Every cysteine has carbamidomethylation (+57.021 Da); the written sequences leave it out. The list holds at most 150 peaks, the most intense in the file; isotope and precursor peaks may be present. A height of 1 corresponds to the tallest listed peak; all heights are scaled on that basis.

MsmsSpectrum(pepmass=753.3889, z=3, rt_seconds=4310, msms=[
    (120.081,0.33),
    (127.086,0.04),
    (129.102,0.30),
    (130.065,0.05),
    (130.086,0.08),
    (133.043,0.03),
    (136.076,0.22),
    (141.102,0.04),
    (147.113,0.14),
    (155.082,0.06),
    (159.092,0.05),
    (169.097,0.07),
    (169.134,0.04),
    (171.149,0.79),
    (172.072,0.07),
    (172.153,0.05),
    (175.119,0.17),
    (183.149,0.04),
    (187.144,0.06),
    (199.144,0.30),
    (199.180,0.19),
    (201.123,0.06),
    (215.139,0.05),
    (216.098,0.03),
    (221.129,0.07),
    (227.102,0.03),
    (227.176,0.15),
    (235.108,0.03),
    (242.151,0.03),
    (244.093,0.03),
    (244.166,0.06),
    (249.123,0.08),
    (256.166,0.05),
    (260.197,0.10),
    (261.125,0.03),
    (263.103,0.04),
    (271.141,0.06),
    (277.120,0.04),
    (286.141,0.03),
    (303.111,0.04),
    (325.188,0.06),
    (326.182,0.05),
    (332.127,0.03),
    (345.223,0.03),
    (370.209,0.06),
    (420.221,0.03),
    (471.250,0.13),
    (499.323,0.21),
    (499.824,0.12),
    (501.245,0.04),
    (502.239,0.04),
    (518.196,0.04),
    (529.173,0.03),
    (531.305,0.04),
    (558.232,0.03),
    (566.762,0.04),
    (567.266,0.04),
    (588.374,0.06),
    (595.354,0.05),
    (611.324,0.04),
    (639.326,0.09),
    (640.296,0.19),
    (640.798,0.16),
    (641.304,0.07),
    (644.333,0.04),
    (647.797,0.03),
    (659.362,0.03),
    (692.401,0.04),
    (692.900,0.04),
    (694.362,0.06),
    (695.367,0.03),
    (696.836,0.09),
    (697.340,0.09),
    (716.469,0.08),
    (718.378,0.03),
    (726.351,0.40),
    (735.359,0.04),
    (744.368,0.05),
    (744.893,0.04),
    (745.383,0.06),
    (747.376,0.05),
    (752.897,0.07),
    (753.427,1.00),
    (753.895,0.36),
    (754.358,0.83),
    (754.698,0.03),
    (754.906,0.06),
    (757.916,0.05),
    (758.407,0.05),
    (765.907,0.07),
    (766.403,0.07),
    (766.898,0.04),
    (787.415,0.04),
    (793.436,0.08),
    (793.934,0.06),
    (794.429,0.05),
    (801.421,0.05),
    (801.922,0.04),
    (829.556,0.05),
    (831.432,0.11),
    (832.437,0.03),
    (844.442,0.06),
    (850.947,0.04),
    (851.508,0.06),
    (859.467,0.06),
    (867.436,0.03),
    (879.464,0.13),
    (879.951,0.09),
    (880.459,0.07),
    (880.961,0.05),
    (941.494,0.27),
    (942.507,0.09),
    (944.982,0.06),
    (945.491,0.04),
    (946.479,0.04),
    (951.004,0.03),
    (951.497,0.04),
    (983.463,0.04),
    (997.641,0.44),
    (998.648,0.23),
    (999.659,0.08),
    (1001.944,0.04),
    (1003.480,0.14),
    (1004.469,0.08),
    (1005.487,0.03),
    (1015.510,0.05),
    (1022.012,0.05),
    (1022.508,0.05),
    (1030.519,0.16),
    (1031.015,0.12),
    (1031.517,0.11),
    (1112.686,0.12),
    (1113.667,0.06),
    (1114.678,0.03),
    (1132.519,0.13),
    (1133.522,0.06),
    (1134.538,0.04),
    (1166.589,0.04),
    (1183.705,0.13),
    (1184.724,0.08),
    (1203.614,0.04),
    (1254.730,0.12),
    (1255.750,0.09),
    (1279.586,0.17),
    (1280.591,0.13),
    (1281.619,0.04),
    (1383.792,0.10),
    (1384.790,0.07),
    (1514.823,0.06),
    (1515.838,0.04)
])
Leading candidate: VVGNMGDAMEAADPAIKNTLLK
Chance of being right: 99%
Close rivals: none close
Modified residues: none
Matched intensity: 34%
Cleavages seen: 17 of 21
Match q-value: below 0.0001
Protein match: Vitellogenin domain-containing protein (pum2, A0A8C4GTF6)
Protein's organism: Dicentrarchus labrax
Order taken from the database: A12-D13, P14-A15, N18-T19
Labelled peaks:
y1-H2O 129.102
y1-NH3 130.086
y1 147.113
a2 171.149
a2 iso1 172.153
y3(2+) 187.144
b2 199.144
int GDA 244.093
b3 256.166
y2 260.197
int VGN 271.141
int GNM 303.111
int AME 332.127
b4 370.209
y9(2+) 499.323
y9(2+) iso1 499.824
b5 501.245
y5 588.374
y13(2+) 692.401
y13(2+) iso1 692.900
y6 716.469
prec-H2O(3+) 747.376
y14(2+) 757.916
y15(2+) 793.436
y15(2+) iso1 793.934
y15(2+) iso2 794.429
y7 829.556
y16(2+) 850.947
y17(2+) 879.464
y18(2+) 944.982
y18(2+) iso1 945.491
y9 997.641
y9 iso1 998.648
y9 iso2 999.659
y20(2+) 1030.519
y20(2+) iso1 1031.015
y20(2+) iso2 1031.517
y11 1183.705
y12 1254.730
y13 1383.792
y13 iso1 1384.790
y14 1514.823
y14 iso1 1515.838

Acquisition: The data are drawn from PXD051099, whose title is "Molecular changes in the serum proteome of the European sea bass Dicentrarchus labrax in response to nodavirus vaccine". The biological material was derived from Dicentrarchus labrax. Conditions of this sample: material: blood serum. The peptides result from digestion with trypsin. Acquisition instrument: Orbitrap Exploris 480.